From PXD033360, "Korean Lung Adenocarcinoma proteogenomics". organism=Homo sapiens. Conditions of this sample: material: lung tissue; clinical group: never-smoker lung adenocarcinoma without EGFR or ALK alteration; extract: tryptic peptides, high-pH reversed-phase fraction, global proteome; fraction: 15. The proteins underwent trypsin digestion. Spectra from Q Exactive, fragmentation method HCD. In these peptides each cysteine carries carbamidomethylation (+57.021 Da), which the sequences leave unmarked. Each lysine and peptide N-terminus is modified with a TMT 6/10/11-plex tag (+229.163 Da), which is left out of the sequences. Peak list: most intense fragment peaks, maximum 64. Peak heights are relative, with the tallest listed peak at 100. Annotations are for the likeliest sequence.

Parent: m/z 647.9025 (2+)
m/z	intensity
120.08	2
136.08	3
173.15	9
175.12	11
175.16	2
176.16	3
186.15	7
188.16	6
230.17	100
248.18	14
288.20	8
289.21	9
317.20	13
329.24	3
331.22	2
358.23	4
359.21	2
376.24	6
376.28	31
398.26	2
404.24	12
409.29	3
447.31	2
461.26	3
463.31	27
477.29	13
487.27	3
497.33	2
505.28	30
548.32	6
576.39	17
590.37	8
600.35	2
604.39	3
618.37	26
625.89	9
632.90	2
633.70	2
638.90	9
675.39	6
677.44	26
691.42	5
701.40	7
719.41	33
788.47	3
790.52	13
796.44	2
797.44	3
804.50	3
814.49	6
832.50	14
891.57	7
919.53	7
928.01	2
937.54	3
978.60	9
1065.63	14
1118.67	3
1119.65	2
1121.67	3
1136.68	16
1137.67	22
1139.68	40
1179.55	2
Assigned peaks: 376.28 y1 | 463.31 y2 | 576.39 y3 | 677.44 y4 | 790.52 y5 | 891.57 y6 | 978.60 y7 | 317.20 b1 | 404.24 b2 | 505.28 b3 | 618.37 b4 | 719.41 b5 | 832.50 b6 | 919.53 b7 | 487.27 b3-H2O | 600.35 b4-H2O | 701.40 b5-H2O | 814.49 b6-H2O | 289.21 a1 | 376.24 a2 | 477.29 a3 | 590.37 a4 | 691.42 a5 | 804.50 a6 | 638.90 precursor-H2O^2+ | 230.17 whole tag
Likeliest peptide: SSTLTLSK [0.99]
Modified residues: only the fixed ones | Calculated monoisotopic mass: 1293.7910 Da | Mass error: -0.4 ppm | Explained intensity: 65% | Backbone bonds with an ion: 7 of 7 | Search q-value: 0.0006 | Precursor neutral mass: 1293.790 Da | Cleavage: one end was not made by the enzyme | Order not fixed by the main ion series: none